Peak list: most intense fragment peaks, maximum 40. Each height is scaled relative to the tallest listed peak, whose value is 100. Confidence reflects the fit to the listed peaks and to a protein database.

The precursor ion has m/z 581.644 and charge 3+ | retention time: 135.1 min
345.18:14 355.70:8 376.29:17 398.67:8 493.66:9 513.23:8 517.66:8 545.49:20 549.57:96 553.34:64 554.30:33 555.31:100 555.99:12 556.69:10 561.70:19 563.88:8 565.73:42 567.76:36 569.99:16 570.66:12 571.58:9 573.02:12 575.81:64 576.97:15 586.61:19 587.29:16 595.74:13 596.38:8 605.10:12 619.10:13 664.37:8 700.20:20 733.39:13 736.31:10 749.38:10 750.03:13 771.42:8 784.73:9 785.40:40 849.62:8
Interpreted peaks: 553.34 -> y5 | 355.70 -> y6^2 +R | 398.67 -> y7^2 +S | 569.99 -> y9^2 +Y[Phospho]V | 700.20 -> y11^2 +LF | 345.18 -> b1 +[TMT6plex]-D | 517.66 -> b6^2 | 595.74 -> b7^2 +R | 749.38 -> b10^2 +PPL | 785.40 -> b11^2 +A | 575.81 -> parent-18^3
Interpretation: [TMT6plex]-DLFY[Phospho]VSRPPLAR
Assignment confidence: leaning, 75%
Competing matches: [TMT6plex]-DLFYVS[Phospho]RPPLAR (doubtful, 20%)
The doubt is over which residue is modified.

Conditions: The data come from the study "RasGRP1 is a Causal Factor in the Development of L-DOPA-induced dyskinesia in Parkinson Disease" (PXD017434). Source species: Mus musculus. Conditions of this sample: material: striatum; treatment: L-DOPA; extract: phosphopeptide enrichment (Fe-NTA). The enzyme used for digestion was trypsin. Instrument and fragmentation method: Orbitrap Fusion, CID. Expect fragment mass errors of up to 0.5 m/z.